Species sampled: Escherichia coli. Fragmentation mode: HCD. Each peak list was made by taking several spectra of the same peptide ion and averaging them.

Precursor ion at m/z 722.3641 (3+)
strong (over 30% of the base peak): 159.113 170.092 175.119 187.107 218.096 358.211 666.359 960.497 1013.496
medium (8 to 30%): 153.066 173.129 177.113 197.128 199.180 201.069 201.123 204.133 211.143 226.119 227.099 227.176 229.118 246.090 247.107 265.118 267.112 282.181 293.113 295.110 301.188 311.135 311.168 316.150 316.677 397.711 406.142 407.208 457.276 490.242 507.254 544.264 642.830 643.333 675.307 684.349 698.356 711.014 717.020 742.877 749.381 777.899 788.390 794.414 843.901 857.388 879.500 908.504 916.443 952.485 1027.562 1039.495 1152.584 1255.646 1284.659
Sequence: NMPSIRPDQLPQLMHTMR, probability 99%
Modified residues: none; Calculated monoisotopic mass: 2164.0704 Da; Intensity explained: 31%; Cleavages seen: 10 of 17; Organism: Escherichia coli; Residues the ladder does not order: P3-Q9, T16-M17
Peak identities:
960.497: y16^2
1013.496: y8
218.096: a2
175.119: y1
666.359: internal PSIRPD
507.254: y8^2
788.390: y6
1039.495: b9
544.264: y4
675.307: y5
407.208: y3
684.349: y17^3
916.443: y7
246.090: b2
1152.584: b10